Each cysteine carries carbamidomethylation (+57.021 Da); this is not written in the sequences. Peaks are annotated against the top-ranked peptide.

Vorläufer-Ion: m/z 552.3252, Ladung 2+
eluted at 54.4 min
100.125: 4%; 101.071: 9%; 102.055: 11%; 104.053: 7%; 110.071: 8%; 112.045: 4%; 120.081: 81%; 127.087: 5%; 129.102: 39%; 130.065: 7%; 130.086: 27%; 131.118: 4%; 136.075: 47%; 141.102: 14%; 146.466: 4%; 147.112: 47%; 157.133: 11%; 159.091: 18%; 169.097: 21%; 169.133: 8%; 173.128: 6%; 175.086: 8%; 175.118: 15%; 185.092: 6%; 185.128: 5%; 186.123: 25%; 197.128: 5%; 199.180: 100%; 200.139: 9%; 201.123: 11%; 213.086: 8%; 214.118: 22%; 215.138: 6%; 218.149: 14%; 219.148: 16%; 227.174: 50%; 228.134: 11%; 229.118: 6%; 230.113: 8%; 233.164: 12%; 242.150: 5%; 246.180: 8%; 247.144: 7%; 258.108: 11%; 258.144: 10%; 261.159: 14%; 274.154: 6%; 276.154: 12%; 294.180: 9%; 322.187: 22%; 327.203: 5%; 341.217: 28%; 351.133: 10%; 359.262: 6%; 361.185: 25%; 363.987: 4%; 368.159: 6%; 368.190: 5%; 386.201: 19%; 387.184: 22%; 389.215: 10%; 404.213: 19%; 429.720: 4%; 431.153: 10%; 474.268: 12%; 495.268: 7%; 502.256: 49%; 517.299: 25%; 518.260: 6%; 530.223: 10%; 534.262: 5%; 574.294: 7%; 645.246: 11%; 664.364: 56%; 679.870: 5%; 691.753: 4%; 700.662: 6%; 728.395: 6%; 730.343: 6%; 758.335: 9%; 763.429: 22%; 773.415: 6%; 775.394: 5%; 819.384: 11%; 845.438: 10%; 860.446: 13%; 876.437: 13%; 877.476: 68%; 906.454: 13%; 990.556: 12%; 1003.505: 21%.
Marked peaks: 199.180 -> a2, 120.081 -> imm F, 877.476 -> y7, 664.364 -> y5, 227.174 -> b2, 147.112 -> y1, 129.102 -> y1-H2O, 341.217 -> b3, 130.086 -> y1-NH3, 186.123 -> NV-CO internal, 361.185 -> NVF internal, 517.299 -> y4, 214.118 -> NV internal, 763.429 -> y6, 387.184 -> y3-NH3, 386.201 -> y3-H2O, 404.213 -> y3, 219.148 -> VF-CO internal, 261.159 -> FI internal, 860.446 -> y7-NH3, 474.268 -> LNVF internal, 990.556 -> y8, 276.154 -> y2, 233.164 -> FI-CO internal, 228.134 -> LN internal, 258.108 -> QE internal, 102.055 -> imm E, 389.215 -> FIQ internal, 258.144 -> y2-H2O, 101.071 -> imm Q, 200.139 -> LN-CO internal, 230.113 -> QE-CO internal, 247.144 -> VF internal, 518.260 -> FIQE internal, 242.150 -> IQ internal, 327.203 -> LNV internal
Interpretation: LLNVFIQEK
Estimated confidence: 99%
Elemental formula: C52H86N12O14; Theoretical neutral mass: 1102.6386 Da; Bonds covered: 8 of 8; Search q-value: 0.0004; From protein: Glutamine amidotransferase-like class 1 domain-containing protein 1 (LOC116295853, A0A6P8I4F6); Protein positions: 105-113; Measured neutral mass: 1102.636 Da

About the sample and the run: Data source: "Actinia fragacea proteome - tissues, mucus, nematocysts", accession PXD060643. The sample originates from Actinia fragacea. Conditions of this sample: material: nematocysts; extract: SDT buffer protein extract, trypsin digest. Digestion enzyme: trypsin. The instrument in this experiment was Q Exactive HF.